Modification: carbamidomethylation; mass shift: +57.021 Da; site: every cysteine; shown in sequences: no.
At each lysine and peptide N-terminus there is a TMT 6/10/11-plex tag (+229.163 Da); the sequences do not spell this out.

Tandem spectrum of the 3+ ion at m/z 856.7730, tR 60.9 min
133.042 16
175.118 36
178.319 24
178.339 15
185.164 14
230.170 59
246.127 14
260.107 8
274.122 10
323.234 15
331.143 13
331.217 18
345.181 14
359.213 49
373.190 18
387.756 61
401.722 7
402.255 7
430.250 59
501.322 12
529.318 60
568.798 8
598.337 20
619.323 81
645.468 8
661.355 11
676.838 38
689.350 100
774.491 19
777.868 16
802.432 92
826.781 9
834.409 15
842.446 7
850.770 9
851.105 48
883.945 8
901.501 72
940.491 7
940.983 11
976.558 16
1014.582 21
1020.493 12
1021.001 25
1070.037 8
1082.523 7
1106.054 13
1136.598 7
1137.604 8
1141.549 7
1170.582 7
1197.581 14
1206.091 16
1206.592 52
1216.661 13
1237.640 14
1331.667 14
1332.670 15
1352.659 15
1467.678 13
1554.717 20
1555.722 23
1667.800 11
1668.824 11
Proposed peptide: EAVCIVLSDDTCSDEKIR
Reliability: 0.99
Modified residues: only the fixed ones; Calculated mass: 2567.2977 Da; Protein: Transitional endoplasmic reticulum ATPase (VCP, P55072); Neutral mass: 2567.297 Da
Annotation: [(133.042, "imm C(cam)"), (175.118, "y1+"), (230.170, "intact tag"), (246.127, "internal-CI-CO"), (260.107, "internal-VC"), (274.122, "internal-CI"), (323.234, "y3++"), (331.143, "internal-AVC"), (331.217, "a1+"), (359.213, "b1+"), (373.190, "internal-VCI"), (387.756, "y4++"), (402.255, "a2+"), (430.250, "b2+"), (501.322, "a3+"), (529.318, "b3+"), (568.798, "y7++"), (619.323, "y8++"), (645.468, "y3+"), (661.355, "a4+"), (676.838, "y9++"), (689.350, "b4+"), (774.491, "y4+"), (777.868, "y11++"), (802.432, "b5+"), (834.409, "y12++"), (850.770, "prec-H2O+++"), (851.105, "prec-NH3+++"), (883.945, "y13++"), (901.501, "b6+"), (940.491, "y14++"), (976.558, "y6+"), (1014.582, "b7+"), (1020.493, "y15++"), (1021.001, "y15++ isotope"), (1070.037, "y16++"), (1136.598, "y7+"), (1137.604, "y7+ isotope"), (1197.581, "b17++"), (1216.661, "b9+"), (1237.640, "y8+"), (1331.667, "b10+"), (1332.670, "b10+ isotope"), (1352.659, "y9+"), (1467.678, "y10+"), (1554.717, "y11+"), (1555.722, "y11+ isotope"), (1667.800, "y12+")]

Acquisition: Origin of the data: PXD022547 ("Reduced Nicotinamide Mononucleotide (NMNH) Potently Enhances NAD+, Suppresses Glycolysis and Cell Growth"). Origin (species): Homo sapiens. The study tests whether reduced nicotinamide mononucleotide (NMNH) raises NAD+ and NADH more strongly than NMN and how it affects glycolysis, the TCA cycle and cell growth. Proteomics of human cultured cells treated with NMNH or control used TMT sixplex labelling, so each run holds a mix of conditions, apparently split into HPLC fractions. Recorded for this sample: material: cultured cells. Digestion was done with trypsin. Spectra from Orbitrap Fusion Lumos, fragmentation method HCD.